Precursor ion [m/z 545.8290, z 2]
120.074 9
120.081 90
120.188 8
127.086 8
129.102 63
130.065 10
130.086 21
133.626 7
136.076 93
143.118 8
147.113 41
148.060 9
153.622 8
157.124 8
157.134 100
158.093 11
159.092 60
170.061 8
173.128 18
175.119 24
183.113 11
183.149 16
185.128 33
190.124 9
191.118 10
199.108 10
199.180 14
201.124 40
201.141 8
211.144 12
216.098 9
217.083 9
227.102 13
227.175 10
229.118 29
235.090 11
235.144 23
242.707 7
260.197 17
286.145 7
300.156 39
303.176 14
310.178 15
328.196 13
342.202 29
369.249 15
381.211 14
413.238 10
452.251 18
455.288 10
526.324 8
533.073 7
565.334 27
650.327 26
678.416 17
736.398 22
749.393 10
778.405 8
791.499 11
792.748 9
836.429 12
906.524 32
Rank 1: ALDIILAAYK, probability 0.99
PTMs: none | Molecular formula: C52H87N11O14 | Monoisotopic mass: 1089.6434 Da | Error: +0.0 ppm | Matched intensity: 47% | Backbone bonds with an ion: 8 of 9
Fragment annotation:
147.11: y(1)
310.18: y(2)
381.21: y(3)
452.25: y(4)
565.33: y(5)
678.42: y(6)
791.50: y(7)
906.52: y(8)
185.13: b(2)
300.16: b(3)
413.24: b(4)
526.32: b(5)
129.10: y(1)-H2O
130.09: y(1)-NH3
157.13: a(2)
342.20: internal LDI
369.25: internal ILAA
455.29: internal LDII
136.08: Y immonium

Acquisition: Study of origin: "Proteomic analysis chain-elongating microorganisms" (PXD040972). Conditions of this sample: organism: Clostridium kluyveri-dominated enrichment culture; material: cell pellet; medium: mineral medium. Peptides were generated by digestion with trypsin. The peptide ions were fragmented by HCD; the mass spectrometer was Q Exactive.